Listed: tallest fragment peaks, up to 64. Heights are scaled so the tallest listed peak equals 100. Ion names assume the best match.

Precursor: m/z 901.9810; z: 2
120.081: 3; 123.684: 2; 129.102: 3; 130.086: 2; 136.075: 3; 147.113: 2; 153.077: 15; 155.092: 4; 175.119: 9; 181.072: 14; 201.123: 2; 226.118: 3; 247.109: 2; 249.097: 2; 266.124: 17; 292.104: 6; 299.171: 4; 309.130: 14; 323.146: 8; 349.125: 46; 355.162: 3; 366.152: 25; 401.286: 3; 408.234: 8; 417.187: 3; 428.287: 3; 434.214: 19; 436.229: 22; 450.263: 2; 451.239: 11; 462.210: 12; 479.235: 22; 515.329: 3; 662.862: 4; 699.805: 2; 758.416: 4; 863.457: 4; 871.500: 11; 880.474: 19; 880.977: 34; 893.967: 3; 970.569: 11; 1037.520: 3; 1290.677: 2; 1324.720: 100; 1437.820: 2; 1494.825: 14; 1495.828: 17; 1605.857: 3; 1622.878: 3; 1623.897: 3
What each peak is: {"153.08": "a1", "175.12": "y1", "181.07": "b1", "226.12": "int PQ", "292.10": "b2-NH3", "299.17": "int QGL", "309.13": "b2", "349.13": "b3-NH3", "355.16": "int PQE", "366.15": "b3", "401.29": "y3", "451.24": "a4", "462.21": "b4-NH3", "479.24": "b4", "515.33": "y4", "662.86": "y11++", "758.42": "y6", "871.50": "y7", "970.57": "y8", "1324.72": "y11", "1494.83": "y13", "1495.83": "y13 M+1", "1605.86": "y14-NH3", "1622.88": "y14"}
Best hit: (+43.01)-HQGLPQEVLNENLLR - very likely
Calculated mass: 1801.9435 Da; Precursor error: +2.2 ppm; Explained intensity: 67%; Cleavages seen: 10 of 14; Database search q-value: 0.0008; From protein: Alpha-S1-casein (CSN1S1, P02662); Position in protein: 23-37; Taxon: Bos taurus; Measured neutral mass: 1801.947 Da; Order not shown by the fragments: P5-E7, N10-E11

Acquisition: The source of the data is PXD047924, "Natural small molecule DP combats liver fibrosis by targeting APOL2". The sample was sourced from Homo sapiens. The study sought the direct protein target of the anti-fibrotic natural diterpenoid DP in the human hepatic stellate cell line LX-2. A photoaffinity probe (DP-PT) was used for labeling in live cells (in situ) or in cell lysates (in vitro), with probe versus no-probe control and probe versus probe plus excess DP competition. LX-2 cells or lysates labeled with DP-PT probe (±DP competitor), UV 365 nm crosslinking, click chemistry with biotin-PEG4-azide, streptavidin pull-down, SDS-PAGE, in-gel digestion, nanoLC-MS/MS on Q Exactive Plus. Sample details: strain: LX-2; material: hepatic stellate cells (live-cell labeling); comparison: 10 µM DP-PT probe versus no-probe control. The protein sample was treated with trypsin for digestion. Fragmentation by HCD.